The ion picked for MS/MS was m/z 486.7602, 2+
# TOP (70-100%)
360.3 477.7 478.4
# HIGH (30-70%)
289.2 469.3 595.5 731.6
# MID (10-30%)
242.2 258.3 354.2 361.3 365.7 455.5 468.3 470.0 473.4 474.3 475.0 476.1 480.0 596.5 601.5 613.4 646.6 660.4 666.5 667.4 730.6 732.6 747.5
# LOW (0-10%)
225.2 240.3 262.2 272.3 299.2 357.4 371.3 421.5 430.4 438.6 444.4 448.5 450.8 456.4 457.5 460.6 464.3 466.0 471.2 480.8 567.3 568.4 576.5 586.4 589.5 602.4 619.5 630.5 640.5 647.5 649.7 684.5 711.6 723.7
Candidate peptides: {"ELEQLANR": 0.98}
PTMs: none
Monoisotopic mass: 971.5036 Da
Error: +2.3 ppm
Explained intensity: 40%
Precursor neutral mass: 971.506 Da
Residues the ladder does not order: E1-L2, N7-R8
Fragment matches:
ion	m/z
b2-H2O	225.2
y2-NH3	272.3
y2	289.2
b3-H2O	354.2
y3	360.3
y3 13C	361.3
y4	473.4
precursor-H2O^2	477.7
b5-H2O	595.5
b5-H2O 13C	596.5
y5	601.5
y5 13C	602.4
b5	613.4
b6-H2O	666.5
b6	684.5
y6	730.6

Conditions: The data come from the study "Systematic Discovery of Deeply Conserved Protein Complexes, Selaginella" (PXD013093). Taxon: Selaginella moellendorffii. The sample: run type: fraction series; material: green tissue; extract: native protein extract, size exclusion chromatography; fraction: SEC fraction 03. Digestion enzyme: trypsin. Source instrument: Orbitrap Fusion Lumos. Low-resolution MS/MS; allow 0.5 m/z on fragment masses.